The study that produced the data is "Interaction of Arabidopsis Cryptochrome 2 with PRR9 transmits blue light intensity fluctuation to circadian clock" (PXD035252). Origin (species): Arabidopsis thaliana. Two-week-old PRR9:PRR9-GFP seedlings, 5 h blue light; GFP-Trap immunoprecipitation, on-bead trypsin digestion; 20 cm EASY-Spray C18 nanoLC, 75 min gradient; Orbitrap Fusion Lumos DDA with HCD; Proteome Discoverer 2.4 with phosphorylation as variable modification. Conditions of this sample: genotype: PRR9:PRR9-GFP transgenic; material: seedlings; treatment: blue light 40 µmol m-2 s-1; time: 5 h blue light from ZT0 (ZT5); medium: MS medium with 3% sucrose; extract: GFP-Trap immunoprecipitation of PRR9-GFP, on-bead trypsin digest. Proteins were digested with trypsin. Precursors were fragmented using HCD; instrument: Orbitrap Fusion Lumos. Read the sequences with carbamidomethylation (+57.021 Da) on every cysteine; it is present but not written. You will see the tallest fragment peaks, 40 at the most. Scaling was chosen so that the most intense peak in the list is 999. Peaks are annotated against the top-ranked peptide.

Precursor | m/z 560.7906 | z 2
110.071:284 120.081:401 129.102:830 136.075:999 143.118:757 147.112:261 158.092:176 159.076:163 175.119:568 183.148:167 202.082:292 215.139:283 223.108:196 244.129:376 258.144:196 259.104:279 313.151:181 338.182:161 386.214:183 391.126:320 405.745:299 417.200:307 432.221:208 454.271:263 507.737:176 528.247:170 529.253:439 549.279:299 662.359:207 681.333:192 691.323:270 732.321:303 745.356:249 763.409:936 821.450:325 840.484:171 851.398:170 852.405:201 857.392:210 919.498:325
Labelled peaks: y1 at 175.119, y4 at 386.214, y5 at 549.279, y6 at 662.359, y7 at 763.409, y9 at 919.498, b2 at 202.082, b3 at 259.104, y1-NH3 at 158.092, internal-GVT at 258.144, imm. Y at 136.075
Best match: SNGVTLYGGPR [0.99]
Modifications: none; Chemical formula: C48H77N15O16; Monoisotopic mass: 1119.5673 Da; Precursor error: -0.6 ppm; Intensity explained: 35%; Cleavages seen: 7 of 10; Termini: one end was not made by the enzyme